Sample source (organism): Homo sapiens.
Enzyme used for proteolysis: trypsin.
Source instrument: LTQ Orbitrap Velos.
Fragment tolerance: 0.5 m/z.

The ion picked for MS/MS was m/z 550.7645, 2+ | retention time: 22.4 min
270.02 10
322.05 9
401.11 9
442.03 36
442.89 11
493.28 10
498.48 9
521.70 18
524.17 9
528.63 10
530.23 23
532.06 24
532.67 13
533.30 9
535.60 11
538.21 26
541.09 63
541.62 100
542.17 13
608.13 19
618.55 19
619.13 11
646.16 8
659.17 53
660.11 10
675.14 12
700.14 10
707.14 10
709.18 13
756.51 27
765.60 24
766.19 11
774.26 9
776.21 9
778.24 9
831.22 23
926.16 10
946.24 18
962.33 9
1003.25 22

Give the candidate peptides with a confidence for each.
PGDGDEELLR (0.99)

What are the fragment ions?
270.02 [b3 or y2-H2O] | 401.11 [y3] | 442.03 [b5] | 442.89 [b5 isotope] | 530.23 [y4] | 541.62 [parent-H2O²⁺] | 659.17 [y5] | 660.11 [y5 isotope] | 700.14 [b7] | 774.26 [y6] | 831.22 [y7] | 926.16 [b9] | 946.24 [y8] | 1003.25 [y9]

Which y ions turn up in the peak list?
y3, y4, y5, y6, y7, y8 and y9.

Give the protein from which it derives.
Protein AMBP (AMBP, P02760), residues 340 to 349.

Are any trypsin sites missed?
Zero.

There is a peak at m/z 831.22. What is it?
The ion observed at m/z 831.22 is y7. It represents the last 7 residues (GDEELLR), charge 1+.